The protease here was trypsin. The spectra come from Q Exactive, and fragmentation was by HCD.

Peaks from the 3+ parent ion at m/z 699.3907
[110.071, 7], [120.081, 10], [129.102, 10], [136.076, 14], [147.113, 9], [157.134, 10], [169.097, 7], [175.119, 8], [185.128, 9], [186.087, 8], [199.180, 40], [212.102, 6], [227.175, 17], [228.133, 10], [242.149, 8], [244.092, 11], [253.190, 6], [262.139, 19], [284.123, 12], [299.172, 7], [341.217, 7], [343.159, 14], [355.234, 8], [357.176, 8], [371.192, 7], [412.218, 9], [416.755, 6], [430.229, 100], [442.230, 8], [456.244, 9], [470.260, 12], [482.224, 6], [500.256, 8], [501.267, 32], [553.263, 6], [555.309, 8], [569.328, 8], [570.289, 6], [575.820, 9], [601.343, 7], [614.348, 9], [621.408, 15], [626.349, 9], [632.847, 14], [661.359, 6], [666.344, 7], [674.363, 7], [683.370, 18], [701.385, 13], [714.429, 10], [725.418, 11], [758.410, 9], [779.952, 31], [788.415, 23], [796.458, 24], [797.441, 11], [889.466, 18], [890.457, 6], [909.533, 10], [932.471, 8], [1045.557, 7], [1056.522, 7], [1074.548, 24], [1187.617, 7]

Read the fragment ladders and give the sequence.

The neutral mass of the precursor (m/z 699.3907, 3+) is 2095.150 Da.

Beginning at water plus a proton (19.018), read the y ions from the C-terminus:
y1 147.113: +128.095 = K
y2 262.139: +115.026 = D
y4 430.229: +168.090 = a gap consistent with A + P
y5 501.267: +71.038 = A
y6 614.348: +113.081 = L/I
y7 701.385: +87.037 = S
y8 788.415: +87.030 = S
y9 889.466: +101.051 = T
y11 1074.548: +185.082 = a gap consistent with A + N, or G + Q
y12 1187.617: +113.069 = L/I
Remainder from the last y ion to MH+: 908.54 = a gap, not read here

Series: b; read from: N-terminus; start: a proton (1.007):
b2 227.175: +226.168 = maybe L/I + L/I
b3 355.234: +128.059 = Q
b4 470.260: +115.026 = D
b5 569.328: +99.068 = V
b6 626.349: +57.021 = G
b7 725.418: +99.069 = V
b8 796.458: +71.040 = A
b9 909.533: +113.075 = L/I

So far the sequence reads <226.168>QDVGVALL<185.082>TSSLA<168.090>DK, with masses in place of the unread parts. Any L could be I.

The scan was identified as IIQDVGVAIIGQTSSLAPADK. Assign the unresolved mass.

Gap 226.168 -> II (226.168)
Gap 185.082 -> GQ (185.080)
Gap 168.090 -> PA (168.090)
Peptide mass: 2095.152 Da (calculated).

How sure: 0.99
Peak assignments:
- 129.102: y1-H2O
- 147.113: y1
- 157.134: internal AI-CO
- 169.097: internal AP
- 185.128: internal AI
- 186.087: internal GQ
- 199.180: a2
- 227.175: b2
- 228.133: internal GVA
- 242.149: internal IQ
- 244.092: internal QD
- 262.139: y2
- 284.123: internal PAD
- 299.172: internal IGQ
- 341.217: internal GVAI
- 343.159: internal QDV
- 355.234: b3
- 357.176: internal IQD
- 371.192: internal DVGV
- 412.218: y4-H2O
- 430.229: y4
- 456.244: internal IQDV
- 470.260: b4
- 500.256: y10-H2O^2
- 501.267: y5
- 569.328: b5
- 614.348: y6
- 626.349: b6
- 683.370: y7-H2O
- 701.385: y7
- 725.418: b7
- 788.415: y8
- 796.458: b8
- 889.466: y9
- 909.533: b9
- 1056.522: y11-H2O
- 1074.548: y11
- 1187.617: y12